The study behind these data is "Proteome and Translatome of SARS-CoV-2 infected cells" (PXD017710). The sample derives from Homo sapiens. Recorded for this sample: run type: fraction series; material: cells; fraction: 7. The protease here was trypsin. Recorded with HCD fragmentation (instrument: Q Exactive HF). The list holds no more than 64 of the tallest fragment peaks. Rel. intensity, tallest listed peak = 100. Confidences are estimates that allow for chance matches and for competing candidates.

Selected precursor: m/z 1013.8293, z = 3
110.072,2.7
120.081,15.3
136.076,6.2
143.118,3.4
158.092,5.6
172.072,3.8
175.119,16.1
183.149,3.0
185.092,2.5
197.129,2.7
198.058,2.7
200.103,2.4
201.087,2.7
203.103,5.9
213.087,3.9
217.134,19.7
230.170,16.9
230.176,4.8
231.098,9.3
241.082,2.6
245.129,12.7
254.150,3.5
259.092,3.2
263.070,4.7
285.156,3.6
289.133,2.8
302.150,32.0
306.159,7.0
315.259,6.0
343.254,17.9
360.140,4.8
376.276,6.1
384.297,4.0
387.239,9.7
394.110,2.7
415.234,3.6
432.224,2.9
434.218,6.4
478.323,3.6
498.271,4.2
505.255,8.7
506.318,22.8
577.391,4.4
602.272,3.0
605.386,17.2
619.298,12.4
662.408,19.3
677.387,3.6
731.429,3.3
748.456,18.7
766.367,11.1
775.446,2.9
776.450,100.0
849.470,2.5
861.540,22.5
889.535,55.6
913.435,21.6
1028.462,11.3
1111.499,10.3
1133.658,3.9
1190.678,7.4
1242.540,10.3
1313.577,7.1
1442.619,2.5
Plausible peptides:
  [TMT6plex]-LYVGNIPFGITEEAM[Oxidation]MDFFNAQMR | tentative
  [TMT6plex]-LYVGNIPFGITEEAMM[Oxidation]DFFNAQMR | tentative
Protein match: Splicing factor U2AF 65 kDa subunit (U2AF2, P26368)
Residues: 151-174
Neutral mass: 3038.466 Da
Peak assignments for the leading candidate:
110.072,2.7 unknown
120.081,15.3 F immonium
136.076,6.2 Y immonium
143.118,3.4 unknown
158.092,5.6 y1-NH3
172.072,3.8 internal-GN
175.119,16.1 y1
183.149,3.0 unknown
185.092,2.5 unknown
197.129,2.7 unknown
198.058,2.7 unknown
200.103,2.4 internal-AQ
201.087,2.7 internal-EA
203.103,5.9 internal-TE-CO
213.087,3.9 internal-TE-H2O
217.134,19.7 internal-PF-CO
230.170,16.9 whole tag
230.176,4.8 unknown
231.098,9.3 internal-TE
241.082,2.6 internal-EE-H2O
245.129,12.7 internal-PF
254.150,3.5 unknown
259.092,3.2 internal-EE
263.070,4.7 unknown
285.156,3.6 internal-GNI
289.133,2.8 y2-NH3
302.150,32.0 internal-PFG
306.159,7.0 y2
315.259,6.0 a1
343.254,17.9 b1
360.140,4.8 internal-TEE
376.276,6.1 unknown
384.297,4.0 unknown
387.239,9.7 unknown
394.110,2.7 internal-M[Oxidation]MD
415.234,3.6 internal-IPFG
432.224,2.9 unknown
434.218,6.4 y3
478.323,3.6 a2
498.271,4.2 unknown
505.255,8.7 y4
506.318,22.8 b2
577.391,4.4 a3
602.272,3.0 y5-NH3
605.386,17.2 b3
619.298,12.4 y5
662.408,19.3 b4
677.387,3.6 unknown
731.429,3.3 unknown
748.456,18.7 a5
766.367,11.1 y6
775.446,2.9 unknown
776.450,100.0 b5
849.470,2.5 unknown
861.540,22.5 a6
889.535,55.6 b6
913.435,21.6 y7
1028.462,11.3 y8
1111.499,10.3 unknown
1133.658,3.9 b8
1190.678,7.4 b9
1242.540,10.3 y10-CH4SO
1313.577,7.1 y11-CH4SO
1442.619,2.5 y12-CH4SO